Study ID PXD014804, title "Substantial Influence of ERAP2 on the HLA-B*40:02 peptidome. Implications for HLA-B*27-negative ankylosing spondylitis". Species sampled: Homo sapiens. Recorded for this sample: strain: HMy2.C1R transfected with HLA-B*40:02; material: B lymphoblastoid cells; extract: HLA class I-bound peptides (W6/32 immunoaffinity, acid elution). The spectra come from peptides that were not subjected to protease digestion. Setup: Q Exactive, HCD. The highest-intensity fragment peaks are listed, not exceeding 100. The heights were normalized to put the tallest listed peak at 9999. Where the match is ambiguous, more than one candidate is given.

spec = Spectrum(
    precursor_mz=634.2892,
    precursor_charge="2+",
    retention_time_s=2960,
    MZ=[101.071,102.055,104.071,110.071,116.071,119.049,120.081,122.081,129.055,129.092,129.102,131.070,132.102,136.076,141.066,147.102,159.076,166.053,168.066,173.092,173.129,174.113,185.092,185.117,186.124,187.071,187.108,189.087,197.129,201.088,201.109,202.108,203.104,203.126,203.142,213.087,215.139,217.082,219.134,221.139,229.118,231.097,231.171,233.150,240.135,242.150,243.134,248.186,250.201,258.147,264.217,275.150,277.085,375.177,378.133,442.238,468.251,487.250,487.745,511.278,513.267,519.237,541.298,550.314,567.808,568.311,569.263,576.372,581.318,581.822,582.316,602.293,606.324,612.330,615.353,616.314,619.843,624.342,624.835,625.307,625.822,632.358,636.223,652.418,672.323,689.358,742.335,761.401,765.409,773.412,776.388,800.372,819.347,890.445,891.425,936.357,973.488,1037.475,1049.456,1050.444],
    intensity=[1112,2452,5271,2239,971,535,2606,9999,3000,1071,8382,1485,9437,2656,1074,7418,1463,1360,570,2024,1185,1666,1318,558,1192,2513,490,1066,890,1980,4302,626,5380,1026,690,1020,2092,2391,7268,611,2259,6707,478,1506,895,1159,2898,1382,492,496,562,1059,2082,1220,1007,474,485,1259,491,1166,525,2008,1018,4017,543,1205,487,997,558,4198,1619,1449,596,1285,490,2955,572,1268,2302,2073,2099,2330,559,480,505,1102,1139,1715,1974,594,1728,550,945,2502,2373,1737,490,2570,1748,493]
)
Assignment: TEM(+15.99)EEGKDLSL
Conf.: confident
Other candidates: n/a
Modifications: oxidation on M3
Calculated mass: 1266.5649 Da
Precursor error: -0.9 ppm
Share of listed intensity explained: 27%
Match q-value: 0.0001
Species: Homo sapiens
Precursor neutral mass: 1266.564 Da
Annotation:
| m/z | ion |
|---|---|
| 132.10 | y1 |
| 219.13 | y2 |
| 632.36 | y6 |
| 761.40 | y7 |
| 890.45 | y8 |
| 1037.48 | y9 |
| 519.24 | y9++ |
| 231.10 | b2 |
| 378.13 | b3 |
| 636.22 | b5 |
| 936.36 | b8 |
| 1049.46 | b9 |
| 973.49 | y9-CH4SO |
| 213.09 | b2-H2O |
| 203.10 | a2 |
| 602.29 | precursor-CH4SO++ |
| 102.06 | immonium E |